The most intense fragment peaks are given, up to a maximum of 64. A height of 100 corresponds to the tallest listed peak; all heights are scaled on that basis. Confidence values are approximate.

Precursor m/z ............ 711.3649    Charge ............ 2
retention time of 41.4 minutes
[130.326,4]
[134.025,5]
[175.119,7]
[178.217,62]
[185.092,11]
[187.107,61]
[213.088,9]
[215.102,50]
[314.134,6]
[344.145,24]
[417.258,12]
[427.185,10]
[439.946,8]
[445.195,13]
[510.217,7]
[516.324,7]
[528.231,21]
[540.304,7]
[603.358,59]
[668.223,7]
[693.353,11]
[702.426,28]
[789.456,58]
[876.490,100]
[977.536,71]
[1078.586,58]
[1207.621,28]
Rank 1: DVETTSSVSVK(gg)R
Est. probability: 99%
Mods: a diglycine remnant of ubiquitin on K11; Elemental formula: C57H100N18O24; Error: -0.4 ppm; From protein: BRCA1-A complex subunit RAP80 (UIMC1, Q96RL1); Protein positions: 21-32; Species: Homo sapiens; Order taken from the database: D1-V2
What each peak is:
175.119  y1
187.107  a2
215.102  b2
344.145  b3
417.258  y2
427.185  b4-H2O
445.195  b4
516.324  y3
528.231  b5-H2O
603.358  y4
702.426  y5
789.456  y6
876.490  y7
977.536  y8
1078.586  y9
1207.621  y10

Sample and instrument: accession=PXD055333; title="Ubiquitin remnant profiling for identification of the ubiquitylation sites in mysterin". Sample species: Homo sapiens. Experimental condition: strain: HEK293T; material: cells; genotype: mysterin RING finger mutant (H4014N) overexpression; extract: K-ε-GG ubiquitin remnant peptide enrichment. Enzyme used for proteolysis: trypsin. Spectra from Orbitrap Fusion Lumos, fragmentation method HCD.